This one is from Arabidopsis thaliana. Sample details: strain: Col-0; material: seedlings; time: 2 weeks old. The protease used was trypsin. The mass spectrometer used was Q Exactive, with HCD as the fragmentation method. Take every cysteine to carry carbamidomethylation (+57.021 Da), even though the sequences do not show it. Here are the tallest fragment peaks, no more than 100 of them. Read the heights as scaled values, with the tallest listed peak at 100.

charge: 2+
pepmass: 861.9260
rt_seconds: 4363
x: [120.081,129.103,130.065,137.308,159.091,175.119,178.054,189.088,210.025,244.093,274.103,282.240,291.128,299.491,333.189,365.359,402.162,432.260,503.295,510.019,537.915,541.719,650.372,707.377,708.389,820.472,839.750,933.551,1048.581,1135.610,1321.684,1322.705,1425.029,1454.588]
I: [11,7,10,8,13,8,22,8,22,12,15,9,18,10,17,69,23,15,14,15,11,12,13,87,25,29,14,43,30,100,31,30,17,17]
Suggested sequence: TGDQWSDLLGFAVASR
How sure: very strong, 99%
Other contenders: none found
Calculated monoisotopic mass: 1721.8373 Da
Precursor mass error: +0.1 ppm
Explained intensity: 59%
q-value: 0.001
Measured neutral mass: 1721.837 Da
Cleavage: one end was not made by the enzyme
Order not fixed by the main ion series: T1-D3, A14-S15
Assigned peaks: 1135.610 y11, 707.377 y7, 933.551 y9, 1321.684 y12, 1048.581 y10, 820.472 y8, 402.162 b4, 333.189 y3, 274.103 b3, 432.260 y4, 503.295 y5, 159.091 imm(W), 650.372 y6, 244.093 int(DQ), 120.081 imm(F), 175.119 y1